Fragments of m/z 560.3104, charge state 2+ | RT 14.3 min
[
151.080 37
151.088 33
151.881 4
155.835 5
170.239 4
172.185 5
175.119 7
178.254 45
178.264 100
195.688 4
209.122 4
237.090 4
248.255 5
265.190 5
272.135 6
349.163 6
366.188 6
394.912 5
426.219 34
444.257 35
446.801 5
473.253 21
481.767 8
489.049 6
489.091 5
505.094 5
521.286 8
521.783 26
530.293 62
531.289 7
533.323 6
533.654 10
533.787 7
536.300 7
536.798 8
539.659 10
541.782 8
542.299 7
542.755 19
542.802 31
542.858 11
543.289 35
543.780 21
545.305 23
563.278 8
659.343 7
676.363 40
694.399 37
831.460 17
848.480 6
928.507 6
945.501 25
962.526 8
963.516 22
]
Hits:
1. SSLRLHHNR - confident, 99%
PTMs: none; Molecular formula: C46H78N20O13; Monoisotopic mass: 1118.6057 Da; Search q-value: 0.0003; From protein: Eukaryotic translation initiation factor 2-alpha kinase 1 (EIF2AK1, Q9BQI3); Residues: 114-122; Measured neutral mass: 1118.606 Da
Peak assignments: y5 676.363, b6 694.399, b4 444.257, y3 426.219, b8 945.501, b8^2+ 473.253, b7 831.460, y4 563.278, y5-NH3 659.343, y1 175.119, y2-NH3 272.135

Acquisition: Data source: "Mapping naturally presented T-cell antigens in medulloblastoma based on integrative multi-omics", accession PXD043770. Sample organism: Homo sapiens. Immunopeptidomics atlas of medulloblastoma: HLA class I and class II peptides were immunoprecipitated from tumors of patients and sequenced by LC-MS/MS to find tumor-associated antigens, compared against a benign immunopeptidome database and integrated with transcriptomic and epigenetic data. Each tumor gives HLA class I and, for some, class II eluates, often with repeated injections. Experimental condition: material: brain tumor tissue; clinical group: medulloblastoma; extract: HLA class I immunoprecipitation (W6/32). Sample preparation did not include digestion with a protease. Which instrument and fragmentation? Orbitrap Fusion Lumos and CID.